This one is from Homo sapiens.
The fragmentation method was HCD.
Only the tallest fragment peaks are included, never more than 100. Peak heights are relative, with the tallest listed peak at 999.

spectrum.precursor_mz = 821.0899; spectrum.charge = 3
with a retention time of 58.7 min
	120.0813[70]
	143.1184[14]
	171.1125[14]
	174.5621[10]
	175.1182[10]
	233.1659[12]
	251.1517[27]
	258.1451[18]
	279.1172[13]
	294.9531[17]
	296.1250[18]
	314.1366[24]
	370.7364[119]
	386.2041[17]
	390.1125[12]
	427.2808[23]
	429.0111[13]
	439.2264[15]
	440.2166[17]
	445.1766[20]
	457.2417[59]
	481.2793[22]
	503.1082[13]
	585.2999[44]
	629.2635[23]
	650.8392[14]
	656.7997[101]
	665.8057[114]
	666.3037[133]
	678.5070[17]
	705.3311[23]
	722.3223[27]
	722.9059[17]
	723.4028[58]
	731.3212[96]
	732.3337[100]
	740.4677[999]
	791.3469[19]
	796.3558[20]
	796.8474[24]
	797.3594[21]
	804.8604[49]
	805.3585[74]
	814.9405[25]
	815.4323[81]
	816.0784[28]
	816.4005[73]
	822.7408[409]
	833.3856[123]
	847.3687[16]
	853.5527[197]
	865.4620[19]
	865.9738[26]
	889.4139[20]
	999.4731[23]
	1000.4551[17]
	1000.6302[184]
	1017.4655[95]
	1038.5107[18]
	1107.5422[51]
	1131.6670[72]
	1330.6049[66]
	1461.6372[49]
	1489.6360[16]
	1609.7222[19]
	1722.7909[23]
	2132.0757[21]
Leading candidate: AVSQAQM[+15.9949]TPSPSEMFIPANVVLK - 99%
Share of listed intensity explained: 60%
Cleavages seen: 12 of 22
Protein match: Protein Hikeshi (HIKESHI, Q53FT3)
Residues: 157-179
Stretches of unproven order: A1-V2, P9-S10, P11-E13, P17-K23
Fragment assignments: y7+ (740.47), y7++ (370.74), y8+ (853.55), y8++ (427.28), y9+ (1000.63), y10+ (1131.67), y13++ (722.91), y15++ (814.94), y16++ (865.46), b2+ (171.11), b3+ (258.15), b4+ (386.20), b5+ (457.24), b6+ (585.30), b7+ (732.33), b8+ (833.39), b10+ (1017.47), b13+ (1330.60), b14+ (1461.64), b5-H2O+ (439.23), b5-NH3+ (440.22), b10-H2O+ (999.47), b10-NH3+ (1000.46), a2+ (143.12), int. MF (279.12), int. PSE-H2O (296.13), int. PSE (314.14), int. PSEM (445.18), int. PANVV (481.28), int. PSPSEM (629.26), int. PSEMFI (705.33), F immonium (120.08)